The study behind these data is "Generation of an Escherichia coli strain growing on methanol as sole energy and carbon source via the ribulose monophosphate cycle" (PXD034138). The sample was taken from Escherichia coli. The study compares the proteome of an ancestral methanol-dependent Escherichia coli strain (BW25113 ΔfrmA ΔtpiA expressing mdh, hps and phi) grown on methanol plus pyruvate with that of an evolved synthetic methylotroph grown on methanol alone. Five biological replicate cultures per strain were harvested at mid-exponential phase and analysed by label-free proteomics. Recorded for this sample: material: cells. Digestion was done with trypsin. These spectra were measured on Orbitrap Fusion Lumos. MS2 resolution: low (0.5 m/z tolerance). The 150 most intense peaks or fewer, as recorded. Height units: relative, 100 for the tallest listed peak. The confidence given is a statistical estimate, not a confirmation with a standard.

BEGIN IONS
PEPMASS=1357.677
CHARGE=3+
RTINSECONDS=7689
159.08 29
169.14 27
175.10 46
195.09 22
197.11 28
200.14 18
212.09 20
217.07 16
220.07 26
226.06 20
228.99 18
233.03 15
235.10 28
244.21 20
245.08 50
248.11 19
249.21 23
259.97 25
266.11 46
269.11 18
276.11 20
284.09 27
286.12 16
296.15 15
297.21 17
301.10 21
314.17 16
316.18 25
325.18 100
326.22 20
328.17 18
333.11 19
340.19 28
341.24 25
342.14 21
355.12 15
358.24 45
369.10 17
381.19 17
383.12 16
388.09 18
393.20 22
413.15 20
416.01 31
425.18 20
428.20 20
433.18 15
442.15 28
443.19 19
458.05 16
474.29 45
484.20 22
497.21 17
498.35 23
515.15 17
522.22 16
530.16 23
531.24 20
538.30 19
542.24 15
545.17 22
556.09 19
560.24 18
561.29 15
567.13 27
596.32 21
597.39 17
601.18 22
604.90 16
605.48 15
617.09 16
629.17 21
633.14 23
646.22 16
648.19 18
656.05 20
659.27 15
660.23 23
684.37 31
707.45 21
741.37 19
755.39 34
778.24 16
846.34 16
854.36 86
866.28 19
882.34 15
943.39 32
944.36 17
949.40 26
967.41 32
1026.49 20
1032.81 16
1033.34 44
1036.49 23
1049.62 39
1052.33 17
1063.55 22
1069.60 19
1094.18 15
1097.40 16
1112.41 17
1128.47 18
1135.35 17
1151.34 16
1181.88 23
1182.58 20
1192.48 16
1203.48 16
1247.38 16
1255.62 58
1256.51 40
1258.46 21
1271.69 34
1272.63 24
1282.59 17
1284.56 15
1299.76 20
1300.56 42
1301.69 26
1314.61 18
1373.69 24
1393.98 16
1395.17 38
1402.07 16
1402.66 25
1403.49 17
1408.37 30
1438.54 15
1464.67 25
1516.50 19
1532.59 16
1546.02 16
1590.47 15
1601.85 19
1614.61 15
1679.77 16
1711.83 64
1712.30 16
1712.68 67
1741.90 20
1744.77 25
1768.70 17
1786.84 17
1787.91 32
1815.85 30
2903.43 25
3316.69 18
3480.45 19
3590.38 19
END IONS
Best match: SVPVQHPM(ox)YIDGQFVTWRGDAWIDVVN(deam)PATEAVISR
Estimated confidence: tentative, 40%
Runners-up: SVPVQHPM(ox)YIDGQFVTWRGDAWIDVVNPATEAVISR picked at isotope +1 [tentative, 40%]
Neutral mass: 4070.009 Da
Annotation, taking the likeliest candidate: 159.08 -> imm(W), 169.14 -> b2-H2O, 175.10 -> y1, 244.21 -> y2-H2O, 245.08 -> y2-NH3, 266.11 -> b3-H2O, 284.09 -> b3, 325.18 -> b6++, 383.12 -> b4, 474.29 -> y4, 648.19 -> b6, 846.34 -> y8, 943.39 -> y9, 944.36 -> y9 isotope, 1026.49 -> y19-H2O++, 1128.47 -> y20++, 1255.62 -> a11, 1299.76 -> b35+++, 1395.17 -> y25++, 1408.37 -> b24++, 1590.47 -> y28++, 1712.30 -> y30++, 1741.90 -> y16, 1787.91 -> a16, 1815.85 -> b16, 2903.43 -> y26